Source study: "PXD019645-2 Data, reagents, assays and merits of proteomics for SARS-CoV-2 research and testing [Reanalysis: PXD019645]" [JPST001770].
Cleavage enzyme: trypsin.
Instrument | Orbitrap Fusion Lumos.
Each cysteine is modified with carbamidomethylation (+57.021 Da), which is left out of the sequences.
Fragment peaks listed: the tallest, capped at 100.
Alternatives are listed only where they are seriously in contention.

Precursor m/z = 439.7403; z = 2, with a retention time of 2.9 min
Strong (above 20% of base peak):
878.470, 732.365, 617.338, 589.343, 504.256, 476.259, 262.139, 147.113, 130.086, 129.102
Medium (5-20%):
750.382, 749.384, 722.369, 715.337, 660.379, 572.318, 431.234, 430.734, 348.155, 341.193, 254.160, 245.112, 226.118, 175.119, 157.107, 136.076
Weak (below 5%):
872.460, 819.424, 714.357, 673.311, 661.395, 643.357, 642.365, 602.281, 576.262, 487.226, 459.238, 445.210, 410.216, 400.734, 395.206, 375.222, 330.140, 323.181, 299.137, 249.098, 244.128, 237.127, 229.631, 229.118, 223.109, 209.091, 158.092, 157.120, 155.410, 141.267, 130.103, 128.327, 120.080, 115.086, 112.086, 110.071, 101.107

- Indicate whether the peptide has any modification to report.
  No, none to report.

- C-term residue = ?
  Lysine (K)

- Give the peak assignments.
  147.113 [y1 +K]; 262.139 [y2 +D]; 375.222 [y3 +L]; 722.369 [y6 +PSY]; 254.160 [b2 +RP]; 341.193 [b3 +S]; 504.256 [b4 +Y]; 617.338 [b5 +L]; 732.365 [b6 +D]; 129.102 [y1-H2O]; 130.086 [y1-NH3]; 244.128 [y2-H2O]; 245.112 [y2-NH3]; 323.181 [b3-H2O]; 487.226 [b4-NH3]; 714.357 [b6-H2O]; 715.337 [b6-NH3]; 476.259 [a4]; 589.343 [a5]; 430.734 [parent-H2O^2+]; 878.470 [parent]; 229.118 [int(LD)]; 348.155 [int(PSY)]; 576.262 [int(PSYLD)]; 101.107 [immonium K]; 112.086 [immonium R-NH3]; 136.076 [immonium Y]

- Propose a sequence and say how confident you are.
  RPSYLDK (prob. 0.99)

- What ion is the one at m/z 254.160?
  The ion at m/z 254.160 is b2, corresponding to the first 2 residues (RP), charge 1+.